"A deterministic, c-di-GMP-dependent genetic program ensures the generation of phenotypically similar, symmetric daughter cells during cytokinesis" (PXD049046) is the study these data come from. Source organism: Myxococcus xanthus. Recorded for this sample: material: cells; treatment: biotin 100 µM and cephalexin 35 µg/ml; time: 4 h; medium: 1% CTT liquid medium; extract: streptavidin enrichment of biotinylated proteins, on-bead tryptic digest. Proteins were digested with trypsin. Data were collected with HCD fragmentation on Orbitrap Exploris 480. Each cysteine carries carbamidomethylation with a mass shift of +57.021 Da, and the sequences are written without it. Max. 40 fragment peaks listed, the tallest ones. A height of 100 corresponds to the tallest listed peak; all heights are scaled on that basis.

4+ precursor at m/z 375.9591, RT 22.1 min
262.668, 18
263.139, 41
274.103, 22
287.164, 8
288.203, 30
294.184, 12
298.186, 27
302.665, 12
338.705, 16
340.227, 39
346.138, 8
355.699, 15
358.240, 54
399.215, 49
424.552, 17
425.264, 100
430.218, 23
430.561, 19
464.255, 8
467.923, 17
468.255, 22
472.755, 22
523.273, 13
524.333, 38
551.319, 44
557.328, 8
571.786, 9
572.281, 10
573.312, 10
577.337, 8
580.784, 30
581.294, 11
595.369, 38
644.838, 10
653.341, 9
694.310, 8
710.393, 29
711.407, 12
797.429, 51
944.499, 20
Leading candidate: VLKDTFSDAVHLR [confident]
PTMs: none
Theoretical neutral mass: 1499.8096 Da
Precursor error: -1.6 ppm
Bonds covered: 11 of 12
Neutral mass: 1499.807 Da
Fragment ions:
262.668, 18 y4++
263.139, 41 ?
274.103, 22 int(SDA)
287.164, 8 ?
288.203, 30 y2
294.184, 12 ?
298.186, 27 y5++
302.665, 12 ?
338.705, 16 ?
340.227, 39 ?
346.138, 8 ?
355.699, 15 y6++
358.240, 54 ?
399.215, 49 y7++
424.552, 17 ?
425.264, 100 y3
430.218, 23 y11+++
430.561, 19 ?
464.255, 8 ?
467.923, 17 y12+++
468.255, 22 y12+++ 13C
472.755, 22 y8++
523.273, 13 y9++
524.333, 38 y4
551.319, 44 ?
557.328, 8 b5
571.786, 9 y10-H2O++
572.281, 10 y10-NH3++
573.312, 10 ?
577.337, 8 ?
580.784, 30 y10++
581.294, 11 ?
595.369, 38 y5
644.838, 10 y11++
653.341, 9 ?
694.310, 8 ?
710.393, 29 y6
711.407, 12 ?
797.429, 51 y7
944.499, 20 y8